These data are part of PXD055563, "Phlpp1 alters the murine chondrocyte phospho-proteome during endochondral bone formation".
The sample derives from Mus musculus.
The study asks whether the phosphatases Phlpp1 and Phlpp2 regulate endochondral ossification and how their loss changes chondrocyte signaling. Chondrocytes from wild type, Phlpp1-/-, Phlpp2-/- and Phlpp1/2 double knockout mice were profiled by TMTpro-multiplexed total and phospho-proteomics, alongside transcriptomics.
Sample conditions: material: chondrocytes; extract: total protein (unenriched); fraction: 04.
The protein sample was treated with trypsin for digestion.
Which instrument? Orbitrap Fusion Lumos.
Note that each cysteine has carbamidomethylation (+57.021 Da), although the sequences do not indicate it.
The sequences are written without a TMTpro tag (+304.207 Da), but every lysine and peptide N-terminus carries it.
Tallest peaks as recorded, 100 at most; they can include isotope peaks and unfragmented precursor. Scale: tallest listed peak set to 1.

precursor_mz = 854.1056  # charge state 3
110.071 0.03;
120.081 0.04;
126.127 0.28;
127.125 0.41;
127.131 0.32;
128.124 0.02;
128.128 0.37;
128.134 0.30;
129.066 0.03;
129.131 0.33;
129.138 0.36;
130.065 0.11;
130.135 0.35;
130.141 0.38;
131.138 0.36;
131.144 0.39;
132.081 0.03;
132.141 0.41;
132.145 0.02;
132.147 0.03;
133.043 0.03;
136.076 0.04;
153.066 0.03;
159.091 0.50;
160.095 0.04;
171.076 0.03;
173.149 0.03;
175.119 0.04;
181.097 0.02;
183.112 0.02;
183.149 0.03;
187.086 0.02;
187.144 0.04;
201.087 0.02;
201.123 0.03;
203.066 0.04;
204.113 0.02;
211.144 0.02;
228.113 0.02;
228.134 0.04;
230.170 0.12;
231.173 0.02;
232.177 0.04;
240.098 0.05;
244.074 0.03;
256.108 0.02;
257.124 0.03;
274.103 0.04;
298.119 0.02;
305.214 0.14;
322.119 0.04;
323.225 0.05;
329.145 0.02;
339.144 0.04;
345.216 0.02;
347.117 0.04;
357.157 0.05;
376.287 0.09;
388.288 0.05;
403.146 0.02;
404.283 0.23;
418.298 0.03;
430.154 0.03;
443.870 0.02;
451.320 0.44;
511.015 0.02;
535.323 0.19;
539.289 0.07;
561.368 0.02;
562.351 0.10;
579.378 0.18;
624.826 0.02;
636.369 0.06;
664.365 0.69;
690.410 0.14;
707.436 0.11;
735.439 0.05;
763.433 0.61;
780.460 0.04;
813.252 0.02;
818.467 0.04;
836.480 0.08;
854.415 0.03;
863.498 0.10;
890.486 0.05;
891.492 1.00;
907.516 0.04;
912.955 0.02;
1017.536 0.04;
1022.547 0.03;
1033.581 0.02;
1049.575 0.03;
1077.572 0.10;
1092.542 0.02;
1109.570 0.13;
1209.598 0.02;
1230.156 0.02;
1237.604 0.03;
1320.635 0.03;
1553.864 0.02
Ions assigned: reporter 126.127, reporter 127.125, reporter 127.131, reporter 128.124, reporter 128.128, reporter 128.134, reporter 129.131, reporter 129.138, reporter 130.135, reporter 130.141, reporter 131.138, reporter 131.144, reporter 132.141, reporter 132.145, reporter 132.147, imm. C(cam) 133.043, imm. W 159.091, imm. W M+1 160.095, int(IS-H2O) 183.112, int(AE) 201.087, int(IS) 201.123, int(SD) 203.066, int(VQ) 228.134, int(QQ) 257.124, int(SDA) 274.103, intact tag 305.214, int(AEQ) 329.145, int(WC) 347.117, a1 376.287, int(SDAE) 403.146, b1 404.283, y1 451.320, b2 535.323, y2-H2O 561.368, y2-NH3 562.351, y2 579.378, a3 636.369, b3 664.365, y3-NH3 690.410, y3 707.436, a4 735.439, b4 763.433, y4-H2O 818.467, y4 836.480, a5 863.498, y5-NH3 890.486, b5 891.492, y5 907.516, y6 1022.547, a6 1049.575, b6 1077.572, y7-NH3 1092.542, y7 1109.570, b7 1237.604, b8-H2O 1320.635
Putative peptide: VMEVQWCTISDAEQQK
Confidence: very high, 99%
Other candidates: -
Calculated mass: 2559.2958 Da
Error: -0.3 ppm
Bond coverage: 14 of 15
Protein match: Melanotransferrin (Meltf, Q9R0R1)
Position in protein: 20-35
Measured neutral mass: 2559.295 Da